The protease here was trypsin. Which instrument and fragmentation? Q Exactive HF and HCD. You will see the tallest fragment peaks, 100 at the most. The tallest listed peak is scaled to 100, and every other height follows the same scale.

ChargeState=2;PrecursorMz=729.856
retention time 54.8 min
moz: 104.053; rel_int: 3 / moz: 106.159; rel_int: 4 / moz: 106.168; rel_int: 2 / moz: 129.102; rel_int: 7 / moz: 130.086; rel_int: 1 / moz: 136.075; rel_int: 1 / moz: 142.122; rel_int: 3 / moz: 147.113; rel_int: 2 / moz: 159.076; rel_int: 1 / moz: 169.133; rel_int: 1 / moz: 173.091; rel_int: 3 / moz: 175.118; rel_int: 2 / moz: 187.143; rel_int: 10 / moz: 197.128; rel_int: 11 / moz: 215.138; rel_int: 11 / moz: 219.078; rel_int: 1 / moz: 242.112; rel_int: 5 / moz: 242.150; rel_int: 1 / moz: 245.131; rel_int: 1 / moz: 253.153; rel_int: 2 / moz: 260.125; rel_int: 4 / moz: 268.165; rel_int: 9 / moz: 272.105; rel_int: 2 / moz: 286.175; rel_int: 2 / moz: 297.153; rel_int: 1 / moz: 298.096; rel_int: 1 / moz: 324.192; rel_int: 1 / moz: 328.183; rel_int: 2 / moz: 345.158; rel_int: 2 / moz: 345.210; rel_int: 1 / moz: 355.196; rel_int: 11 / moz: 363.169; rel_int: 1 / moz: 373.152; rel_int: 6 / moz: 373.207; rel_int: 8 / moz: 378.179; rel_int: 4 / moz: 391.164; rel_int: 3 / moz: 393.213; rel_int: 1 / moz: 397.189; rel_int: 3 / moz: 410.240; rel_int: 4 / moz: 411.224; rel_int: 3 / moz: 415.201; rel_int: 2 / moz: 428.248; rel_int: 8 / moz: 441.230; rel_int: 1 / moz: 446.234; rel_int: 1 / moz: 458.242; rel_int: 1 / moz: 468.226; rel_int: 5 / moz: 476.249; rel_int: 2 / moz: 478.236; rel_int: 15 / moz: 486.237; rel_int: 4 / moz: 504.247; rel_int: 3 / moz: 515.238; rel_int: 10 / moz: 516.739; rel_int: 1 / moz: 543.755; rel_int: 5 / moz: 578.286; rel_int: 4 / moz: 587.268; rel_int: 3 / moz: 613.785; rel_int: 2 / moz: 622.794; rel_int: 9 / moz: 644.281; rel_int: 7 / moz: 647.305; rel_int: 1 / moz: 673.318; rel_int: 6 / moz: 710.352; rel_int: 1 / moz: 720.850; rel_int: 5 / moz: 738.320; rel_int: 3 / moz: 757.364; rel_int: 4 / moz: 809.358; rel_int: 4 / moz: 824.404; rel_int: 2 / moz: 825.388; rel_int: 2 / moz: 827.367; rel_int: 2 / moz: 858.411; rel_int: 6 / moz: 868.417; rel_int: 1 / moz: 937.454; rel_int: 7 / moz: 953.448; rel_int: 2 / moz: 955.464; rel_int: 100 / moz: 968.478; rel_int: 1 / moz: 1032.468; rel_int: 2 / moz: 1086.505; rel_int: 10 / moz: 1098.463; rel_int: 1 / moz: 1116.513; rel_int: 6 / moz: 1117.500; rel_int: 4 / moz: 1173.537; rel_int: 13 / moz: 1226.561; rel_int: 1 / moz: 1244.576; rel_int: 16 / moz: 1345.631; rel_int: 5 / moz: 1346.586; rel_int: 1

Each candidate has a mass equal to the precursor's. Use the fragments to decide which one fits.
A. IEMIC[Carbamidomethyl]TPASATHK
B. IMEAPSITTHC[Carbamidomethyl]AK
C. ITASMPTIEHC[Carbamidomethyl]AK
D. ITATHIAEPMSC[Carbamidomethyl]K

ITASMPTIEHC[Carbamidomethyl]AK, candidate C.

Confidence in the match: 99%
Peak assignments:
  104.053 immonium M
  129.102 y1-H2O+
  130.086 y1-NH3+
  147.113 y1+
  159.076 AS internal
  173.091 TA internal
  187.143 a2+
  197.128 b2-H2O+
  215.138 b2+
  219.078 SM internal
  242.112 TAS-H2O internal
  260.125 TAS internal
  268.165 b3-H2O+
  286.175 b3+
  298.096 HC[Carbamidomethyl] internal
  345.210 a4+
  355.196 b4-H2O+
  373.207 b4+
  378.179 y3+
  391.164 TASM internal
  441.230 PTIE internal
  476.249 a5+
  478.236 y8++
  486.237 b5-H2O+
  504.247 b5+
  515.238 y4+
  543.755 y9++
  587.268 y10++
  613.785 y11-H2O++
  622.794 y11++
  644.281 y5+
  673.318 y12++
  720.850 prec-H2O++
  738.320 PTIEHC[Carbamidomethyl] internal
  757.364 y6+
  858.411 y7+
  937.454 y8-H2O+
  955.464 y8+
  1086.505 y9+
  1173.537 y10+
  1226.561 y11-H2O+
  1244.576 y11+
  1345.631 y12+